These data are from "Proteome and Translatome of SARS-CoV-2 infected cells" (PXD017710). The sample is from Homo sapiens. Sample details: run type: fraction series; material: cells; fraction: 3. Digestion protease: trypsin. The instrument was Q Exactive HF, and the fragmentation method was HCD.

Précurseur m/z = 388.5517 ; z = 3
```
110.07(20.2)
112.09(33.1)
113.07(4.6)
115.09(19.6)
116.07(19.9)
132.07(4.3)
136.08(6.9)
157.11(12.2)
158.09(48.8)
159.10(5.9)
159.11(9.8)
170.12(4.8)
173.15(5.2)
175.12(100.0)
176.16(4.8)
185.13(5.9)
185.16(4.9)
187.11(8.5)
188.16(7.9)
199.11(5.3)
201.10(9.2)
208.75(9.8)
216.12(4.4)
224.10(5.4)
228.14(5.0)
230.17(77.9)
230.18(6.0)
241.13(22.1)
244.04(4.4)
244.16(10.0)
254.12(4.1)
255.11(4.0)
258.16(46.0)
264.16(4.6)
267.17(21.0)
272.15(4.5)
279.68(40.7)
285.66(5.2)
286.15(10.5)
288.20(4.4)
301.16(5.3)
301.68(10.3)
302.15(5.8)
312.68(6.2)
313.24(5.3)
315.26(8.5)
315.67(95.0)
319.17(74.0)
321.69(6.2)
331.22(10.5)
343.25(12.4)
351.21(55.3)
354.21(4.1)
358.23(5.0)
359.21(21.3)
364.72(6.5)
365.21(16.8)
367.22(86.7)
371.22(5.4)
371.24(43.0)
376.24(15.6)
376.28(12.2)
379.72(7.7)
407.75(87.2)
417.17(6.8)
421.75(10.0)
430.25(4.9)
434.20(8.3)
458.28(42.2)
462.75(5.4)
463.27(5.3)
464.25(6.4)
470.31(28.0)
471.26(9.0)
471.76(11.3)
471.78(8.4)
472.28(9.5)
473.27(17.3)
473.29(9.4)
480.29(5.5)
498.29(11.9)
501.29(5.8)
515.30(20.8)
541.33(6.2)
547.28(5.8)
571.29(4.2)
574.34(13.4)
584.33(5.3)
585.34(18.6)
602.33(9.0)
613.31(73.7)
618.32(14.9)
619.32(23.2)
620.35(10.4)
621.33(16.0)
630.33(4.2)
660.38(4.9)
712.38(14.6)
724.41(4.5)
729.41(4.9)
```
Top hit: (tmt)-ERDVIM(ox)R (confidence 95%)
Modifications: a TMT 6/10/11-plex tag on the N-terminus and oxidation on M6
Elemental formula: C45[13C]4H87N14[15N]O15S
Monoisotopic mass: 1162.6331 Da
Explained intensity: 45%
Cleavages seen: 5 of 6
Stretches of unproven order: R2-D3
Fragment assignments: y1 = 175.12 | b1 = 359.21 | b3 = 630.33 | b3 2+ = 315.67 | b4 = 729.41 | b4 2+ = 365.21 | b5 2+ = 421.75 | y1-H2O = 157.11 | y1-NH3 = 158.09 | y2-CH4SO = 258.16 | y3-CH4SO = 371.24 | y4-CH4SO = 470.31 | y5-CH4SO = 585.34 | b2-NH3 = 498.29 | b3-NH3 = 613.31 | b4-NH3 = 712.38 | a1 = 331.22 | precursor-CH4SO 3+ = 367.22 | immonium R-NH3 = 112.09 | tag ion = 230.17